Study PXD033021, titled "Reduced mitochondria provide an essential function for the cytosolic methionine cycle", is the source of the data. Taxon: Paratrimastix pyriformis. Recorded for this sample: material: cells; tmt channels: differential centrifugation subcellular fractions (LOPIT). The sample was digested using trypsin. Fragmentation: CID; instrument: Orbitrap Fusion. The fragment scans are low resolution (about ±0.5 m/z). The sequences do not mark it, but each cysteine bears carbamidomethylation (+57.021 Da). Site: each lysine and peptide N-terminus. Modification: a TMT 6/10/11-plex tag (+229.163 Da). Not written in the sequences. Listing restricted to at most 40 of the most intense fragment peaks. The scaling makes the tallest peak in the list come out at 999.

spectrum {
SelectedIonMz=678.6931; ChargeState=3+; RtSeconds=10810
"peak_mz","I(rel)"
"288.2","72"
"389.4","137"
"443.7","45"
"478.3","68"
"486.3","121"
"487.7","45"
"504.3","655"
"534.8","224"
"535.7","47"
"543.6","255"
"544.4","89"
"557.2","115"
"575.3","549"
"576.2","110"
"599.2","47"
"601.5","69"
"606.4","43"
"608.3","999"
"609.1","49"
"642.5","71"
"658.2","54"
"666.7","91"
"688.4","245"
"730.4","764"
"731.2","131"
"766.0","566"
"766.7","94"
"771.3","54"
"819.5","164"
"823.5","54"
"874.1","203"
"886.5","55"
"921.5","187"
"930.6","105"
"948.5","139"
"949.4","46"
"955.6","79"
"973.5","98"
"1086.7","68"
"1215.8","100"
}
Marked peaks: y2 at 288.2 | y3 at 389.4 | y4 at 504.3 | y5 at 575.3 | y6 at 688.4 | y7 at 819.5 | y8 at 948.5 | b4 at 642.5 | b5 at 771.3 | b6 at 886.5 | b7 at 973.5 | b8 at 1086.7 | b9 at 1215.8 | b9(2+) at 608.3 | b11(2+) at 730.4 | b12(2+) at 766.0 | b13(2+) at 823.5 | b14(2+) at 874.1 | b15(2+) at 930.6 | y4-H2O at 486.3 | y5-H2O at 557.2 | b7-H2O at 955.6 | b8-H2O(2+) at 534.8 | b15-H2O(2+) at 921.5 | b3 or b8(2+) at 543.6 | y5 iso1 at 576.2 | y8 iso1 at 949.4
Proposed sequence: LAEVEDSLEMLADTLR
Certainty: 0.99
PTMs: only the fixed ones
Elemental formula: C84[13C]4H149N20[15N]O31S
Theoretical neutral mass: 2033.0554 Da
Mass error: +1.0 ppm
Matched intensity: 88%
Protein: Protein HGH1 homolog (PAPYR_6532, A0ABQ8UF01)
Position in protein: 57-72
Stretches of unproven order: L1-V4